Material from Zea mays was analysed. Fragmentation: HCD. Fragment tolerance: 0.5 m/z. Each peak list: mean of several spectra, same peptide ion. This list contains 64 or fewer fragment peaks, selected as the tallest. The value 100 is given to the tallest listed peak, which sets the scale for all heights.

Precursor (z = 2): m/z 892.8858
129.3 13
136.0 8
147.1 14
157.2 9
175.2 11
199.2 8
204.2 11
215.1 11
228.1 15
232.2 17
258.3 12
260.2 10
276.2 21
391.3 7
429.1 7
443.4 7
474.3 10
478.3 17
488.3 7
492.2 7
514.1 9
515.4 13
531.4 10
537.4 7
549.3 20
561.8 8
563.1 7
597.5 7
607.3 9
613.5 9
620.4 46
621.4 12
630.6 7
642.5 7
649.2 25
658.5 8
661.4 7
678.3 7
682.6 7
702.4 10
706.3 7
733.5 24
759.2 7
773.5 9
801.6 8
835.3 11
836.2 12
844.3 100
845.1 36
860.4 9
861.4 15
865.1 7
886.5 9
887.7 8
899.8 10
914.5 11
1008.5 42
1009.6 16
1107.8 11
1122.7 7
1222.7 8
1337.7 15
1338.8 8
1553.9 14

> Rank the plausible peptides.
AC(cam)SEDDVFQIAASDEK (confidence 99%)

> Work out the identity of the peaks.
[(147.1, "y1 +K"), (276.2, "y2 +E"), (391.3, "y3 +D"), (478.3, "y4 +S"), (549.3, "y5 +A"), (620.4, "y6 +A"), (733.5, "y7 +I"), (861.4, "y8 +Q"), (1008.5, "y9 +F"), (1222.7, "y11 +DV"), (1337.7, "y12 +D"), (1553.9, "y14 +SE"), (232.2, "b2 +AC(cam)"), (678.3, "b6"), (129.3, "y1-H2O"), (258.3, "y2-H2O"), (531.4, "y5-H2O"), (215.1, "b2-NH3"), (759.2, "b7-H2O"), (204.2, "a2"), (621.4, "y6 isotope"), (1009.6, "y9 isotope"), (1338.8, "y12 isotope")]

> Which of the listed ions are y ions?
y1, y2, y3, y4, y5, y6, y7, y8, y9, y11, y12 and y14.

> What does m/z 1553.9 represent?
The identity of the m/z 1553.9 peak is y14: the last 14 residues (SEDDVFQIAASDEK), charge 1+.

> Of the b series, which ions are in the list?
b2 and b6.